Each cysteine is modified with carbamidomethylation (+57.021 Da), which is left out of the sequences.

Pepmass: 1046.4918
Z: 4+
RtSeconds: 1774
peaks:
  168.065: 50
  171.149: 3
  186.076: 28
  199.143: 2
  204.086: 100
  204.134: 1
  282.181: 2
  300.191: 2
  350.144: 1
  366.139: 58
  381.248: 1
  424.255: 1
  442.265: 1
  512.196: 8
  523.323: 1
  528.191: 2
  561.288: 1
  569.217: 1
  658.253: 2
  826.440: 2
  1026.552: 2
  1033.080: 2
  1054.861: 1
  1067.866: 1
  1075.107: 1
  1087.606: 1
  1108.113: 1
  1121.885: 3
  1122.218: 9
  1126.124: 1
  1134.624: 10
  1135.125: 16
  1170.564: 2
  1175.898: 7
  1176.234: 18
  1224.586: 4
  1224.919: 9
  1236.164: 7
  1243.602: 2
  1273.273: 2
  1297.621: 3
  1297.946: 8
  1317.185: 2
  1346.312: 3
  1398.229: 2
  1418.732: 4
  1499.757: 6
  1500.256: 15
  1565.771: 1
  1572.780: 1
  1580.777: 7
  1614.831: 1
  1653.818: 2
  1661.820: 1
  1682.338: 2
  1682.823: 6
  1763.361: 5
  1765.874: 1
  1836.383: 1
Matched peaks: y2 = 204.134 | y5 = 561.288 | y7 = 826.440 | y9 = 1026.552 | b2 = 199.143 | b3 = 300.191 | b3-H2O = 282.181 | b4-H2O = 381.248 | b6-H2O = 523.323 | a2 = 171.149 | HexNAc-2H2O = 168.065 | HexNAc-H2O = 186.076 | HexNAc = 204.086 | HexHexNAc = 366.139 | HexHexNAcFuc = 512.196 | Hex2HexNAc = 528.191 | Y0(2+) = 1033.080 | Y1(2+) = 1134.624 | Y2(2+) = 1236.164 | Y3(2+) = 1317.185 | Y1(2+) isotope = 1135.125
Leading candidate: VVTVAALGTNISIHKDEIGK, glycosylated (about 2118 Da of glycan, composition uncertain) (strong)
Precursor neutral mass: 4181.938 Da

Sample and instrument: Enzyme used for proteolysis: trypsin. Spectra were acquired by HCD fragmentation.